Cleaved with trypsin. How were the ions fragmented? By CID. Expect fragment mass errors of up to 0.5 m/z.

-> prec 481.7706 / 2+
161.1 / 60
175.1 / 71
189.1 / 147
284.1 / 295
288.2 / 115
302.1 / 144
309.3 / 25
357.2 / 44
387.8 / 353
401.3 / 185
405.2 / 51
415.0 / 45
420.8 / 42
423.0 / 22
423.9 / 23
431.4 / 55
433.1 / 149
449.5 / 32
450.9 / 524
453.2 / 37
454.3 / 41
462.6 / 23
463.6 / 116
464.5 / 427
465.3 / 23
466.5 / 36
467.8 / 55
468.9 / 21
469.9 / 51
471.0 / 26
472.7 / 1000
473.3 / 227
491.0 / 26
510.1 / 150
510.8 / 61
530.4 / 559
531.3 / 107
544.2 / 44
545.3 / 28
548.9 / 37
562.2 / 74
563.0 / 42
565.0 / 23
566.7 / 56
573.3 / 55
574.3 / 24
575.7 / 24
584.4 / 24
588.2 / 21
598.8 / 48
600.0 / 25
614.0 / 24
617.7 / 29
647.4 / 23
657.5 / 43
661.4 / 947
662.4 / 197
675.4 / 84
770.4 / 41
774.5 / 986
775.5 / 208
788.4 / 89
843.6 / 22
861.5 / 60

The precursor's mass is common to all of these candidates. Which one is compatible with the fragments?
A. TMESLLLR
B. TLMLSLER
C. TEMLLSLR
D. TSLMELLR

D, sequence TSLMELLR.

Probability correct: 99%
Identified fragments:
m/z 175.1: y1
m/z 288.2: y2
m/z 401.3: y3
m/z 530.4: y4
m/z 661.4: y5
m/z 774.5: y6
m/z 387.8: y6 2+
m/z 861.5: y7
m/z 189.1: b2
m/z 302.1: b3
m/z 433.1: b4
m/z 562.2: b5
m/z 675.4: b6
m/z 788.4: b7
m/z 284.1: b3-H2O
m/z 544.2: b5-H2O
m/z 770.4: b7-H2O
m/z 161.1: a2
m/z 405.2: a4
m/z 472.7: precursor-H2O 2+
m/z 531.3: y4 13C
m/z 662.4: y5 13C
m/z 775.5: y6 13C